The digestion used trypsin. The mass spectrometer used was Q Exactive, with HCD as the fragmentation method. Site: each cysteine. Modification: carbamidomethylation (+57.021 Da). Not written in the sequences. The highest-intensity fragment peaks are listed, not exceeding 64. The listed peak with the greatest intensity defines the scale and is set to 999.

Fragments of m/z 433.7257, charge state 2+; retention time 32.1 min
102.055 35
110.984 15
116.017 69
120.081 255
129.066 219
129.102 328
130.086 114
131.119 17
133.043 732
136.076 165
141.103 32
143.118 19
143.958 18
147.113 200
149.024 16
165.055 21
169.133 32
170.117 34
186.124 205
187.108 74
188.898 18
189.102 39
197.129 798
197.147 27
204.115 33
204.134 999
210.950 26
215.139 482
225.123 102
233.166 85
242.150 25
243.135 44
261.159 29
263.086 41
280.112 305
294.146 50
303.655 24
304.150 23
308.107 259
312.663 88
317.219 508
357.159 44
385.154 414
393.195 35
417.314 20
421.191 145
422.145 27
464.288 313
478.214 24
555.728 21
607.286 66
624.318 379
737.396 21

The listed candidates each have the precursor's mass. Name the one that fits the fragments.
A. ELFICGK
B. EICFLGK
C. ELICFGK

B
Matched b and y ions by option: 6 for A, 8 for B and 6 for C.

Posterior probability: 99%
Fragment annotation:
mz,ion
204.134,y2
133.043,imm C(cam)
317.219,y3
215.139,a2
385.154,b3-H2O
624.318,y5
129.102,y1-H2O
464.288,y4
280.112,CF-CO internal
308.107,CF internal
120.081,imm F
186.124,y2-H2O
147.113,y1
421.191,ICF internal
130.086,y1-NH3
225.123,b2-H2O
312.663,y5(2+)
233.166,FL-CO internal
187.108,y2-NH3
607.286,y5-NH3
243.135,b2
102.055,a1
261.159,FL internal
478.214,CFLG internal
304.150,y5-NH3(2+)
737.396,y6